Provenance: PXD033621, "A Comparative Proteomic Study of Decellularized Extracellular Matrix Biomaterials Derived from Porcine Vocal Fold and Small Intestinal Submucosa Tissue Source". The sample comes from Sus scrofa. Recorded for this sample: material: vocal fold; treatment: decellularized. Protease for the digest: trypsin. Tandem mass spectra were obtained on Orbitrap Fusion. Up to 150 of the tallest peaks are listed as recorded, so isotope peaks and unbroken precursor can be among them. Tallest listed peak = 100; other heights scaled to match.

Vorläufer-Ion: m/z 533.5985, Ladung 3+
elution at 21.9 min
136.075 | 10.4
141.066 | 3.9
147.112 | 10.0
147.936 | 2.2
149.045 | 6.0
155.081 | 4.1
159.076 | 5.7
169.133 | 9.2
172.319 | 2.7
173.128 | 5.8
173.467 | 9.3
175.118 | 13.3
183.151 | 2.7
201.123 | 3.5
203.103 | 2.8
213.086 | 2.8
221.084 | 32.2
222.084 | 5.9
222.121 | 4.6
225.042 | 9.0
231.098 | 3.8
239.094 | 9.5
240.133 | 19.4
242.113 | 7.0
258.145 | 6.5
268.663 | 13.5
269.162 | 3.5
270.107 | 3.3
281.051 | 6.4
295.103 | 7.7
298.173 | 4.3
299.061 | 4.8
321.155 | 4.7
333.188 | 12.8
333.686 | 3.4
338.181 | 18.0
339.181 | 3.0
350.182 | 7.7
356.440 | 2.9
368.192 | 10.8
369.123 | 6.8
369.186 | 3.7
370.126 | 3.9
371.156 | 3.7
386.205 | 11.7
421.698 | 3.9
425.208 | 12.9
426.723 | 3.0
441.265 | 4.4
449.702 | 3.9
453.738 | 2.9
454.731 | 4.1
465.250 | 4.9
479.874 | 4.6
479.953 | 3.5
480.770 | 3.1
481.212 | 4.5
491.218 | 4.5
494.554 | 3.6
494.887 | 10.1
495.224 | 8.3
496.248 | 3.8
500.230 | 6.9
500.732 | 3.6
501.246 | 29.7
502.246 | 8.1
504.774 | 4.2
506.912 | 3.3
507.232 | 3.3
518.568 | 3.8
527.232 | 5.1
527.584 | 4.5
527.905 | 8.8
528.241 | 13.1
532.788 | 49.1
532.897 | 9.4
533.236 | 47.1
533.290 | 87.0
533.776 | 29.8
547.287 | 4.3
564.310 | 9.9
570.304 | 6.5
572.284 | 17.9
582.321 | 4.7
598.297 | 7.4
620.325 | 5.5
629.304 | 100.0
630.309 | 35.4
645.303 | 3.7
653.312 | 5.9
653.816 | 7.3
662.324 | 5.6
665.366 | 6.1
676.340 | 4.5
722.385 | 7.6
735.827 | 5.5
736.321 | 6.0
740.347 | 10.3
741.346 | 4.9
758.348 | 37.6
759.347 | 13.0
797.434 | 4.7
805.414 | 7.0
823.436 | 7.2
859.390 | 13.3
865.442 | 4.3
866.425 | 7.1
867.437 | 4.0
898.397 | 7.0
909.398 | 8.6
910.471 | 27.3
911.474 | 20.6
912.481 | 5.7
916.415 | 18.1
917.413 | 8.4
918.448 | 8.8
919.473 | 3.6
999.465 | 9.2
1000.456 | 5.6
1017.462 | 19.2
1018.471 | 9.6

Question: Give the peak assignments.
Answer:
| m/z | ion |
|---|---|
| 629.304 | y5 |
| 758.348 | y6 |
| 630.309 | y5+i |
| 501.246 | y3 |
| 240.133 | b2-H2O |
| 1017.462 | y9 |
| 916.415 | y8 |
| 338.181 | y2 |
| 572.284 | y4 |
| 175.118 | y1 |
| 859.390 | y7 |
| 759.347 | y6+i |
| 333.188 | b6-H2O²⁺ |
| 386.205 | b3 |
| 368.192 | b3-H2O |
| 136.075 | immonium Y |
| 564.310 | b5-H2O |
| 1018.471 | y9+i |
| 999.465 | y9-H2O |
| 917.413 | y8+i |
| 502.246 | y3+i |
| 722.385 | b7-H2O |
| 598.297 | y11-H2O²⁺ |
| 823.436 | b8-H2O |
| 898.397 | y8-H2O |
| 500.230 | y9-H2O²⁺ |
| 258.145 | b2 |
| 665.366 | b6-H2O |
| 173.128 | int. VT-CO |
| 159.076 | int. TG |
| 662.324 | y12-H2O²⁺ |
| 465.250 | b4-H2O |
| 321.155 | y2-NH3 |
| 582.321 | b5 |
| 141.066 | int. TG-H2O |
| 449.702 | y8-H2O²⁺ |
| 231.098 | int. TE |
| 500.732 | y9-H2O²⁺+i |
| 201.123 | int. VT |
| 339.181 | y2+i |
| 203.103 | int. TE-CO |
| 213.086 | int. TE-H2O |

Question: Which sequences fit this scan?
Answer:
#1 EKQPVTGTEGAYYR (99%)

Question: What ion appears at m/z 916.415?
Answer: Ion y8 is the peak at m/z 916.415: the last 8 residues (GTEGAYYR), charge 1+.